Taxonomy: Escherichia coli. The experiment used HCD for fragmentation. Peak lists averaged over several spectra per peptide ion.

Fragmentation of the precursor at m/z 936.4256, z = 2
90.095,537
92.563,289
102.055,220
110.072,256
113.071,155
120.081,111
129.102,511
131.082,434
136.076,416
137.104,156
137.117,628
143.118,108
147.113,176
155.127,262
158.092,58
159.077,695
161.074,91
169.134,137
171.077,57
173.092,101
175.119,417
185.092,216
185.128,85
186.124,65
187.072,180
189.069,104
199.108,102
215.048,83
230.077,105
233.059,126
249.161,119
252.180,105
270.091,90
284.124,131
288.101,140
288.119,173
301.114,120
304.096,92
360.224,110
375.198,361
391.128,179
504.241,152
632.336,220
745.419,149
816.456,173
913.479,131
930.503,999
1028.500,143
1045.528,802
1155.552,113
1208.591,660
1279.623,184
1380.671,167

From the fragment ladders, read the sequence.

With a charge of 2+, the precursor at m/z 936.4256 amounts to 1870.837 Da as a neutral molecule.

The y ions, taken from the C-terminus, build up from water plus a proton (19.018):
y1 175.119: +156.101 = R
y3 375.198: +200.079 = a gap consistent with A + E, or C + P
y4 504.241: +129.043 = E
y5 632.336: +128.095 = K
y6 745.419: +113.083 = L/I
y7 816.456: +71.037 = A
y8 930.503: +114.047 = N
y9 1045.528: +115.025 = tentatively D
y10 1208.591: +163.063 = Y
y11 1279.623: +71.032 = A
y12 1380.671: +101.048 = T
From the last y ion to the intact peptide (MH+): 491.17 = residues left unassigned

b series, read from the N-terminus, beginning at a proton (1.007):
b2 159.077: +158.070 = a gap consistent with A + S, or G + T
b3 288.119: +129.042 = E
b4 391.128: +103.009 = C

b 391.128 plus y 1380.671 differs from the neutral mass plus two protons by 101.05 = T

Sequence with mass gaps: (158.070 Da)ECTTAY(115.025 Da)NALKE(200.079 Da)R. L stands for leucine or isoleucine, which have the same mass.

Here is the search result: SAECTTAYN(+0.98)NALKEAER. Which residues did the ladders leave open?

- SA: calculated 158.069, observed 158.070
- N(+0.98): calculated 115.027, observed 115.025
- AE: calculated 200.080, observed 200.079
Peptide mass: 1870.837 Da (calculated).

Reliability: very strong
Interpreted peaks: 930.503 = y8, 1045.528 = y9, 159.077 = b2, 1208.591 = y10, 131.082 = a2, 175.119 = y1, 136.076 = imm. Y, 375.198 = y3, 632.336 = y5, 102.055 = imm. E, 1279.623 = y11, 391.128 = b4, 288.119 = b3, 816.456 = y7, 1380.671 = y12, 504.241 = y4, 745.419 = y6, 1028.500 = y9-NH3, 913.479 = y8-NH3, 233.059 = int. EC, 301.114 = int. N(+0.98)NA, 230.077 = int. N(+0.98)N, 173.092 = int. TA, 304.096 = int. AEC, 185.128 = int. AL, 215.048 = int. EC-H2O, 158.092 = y1-NH3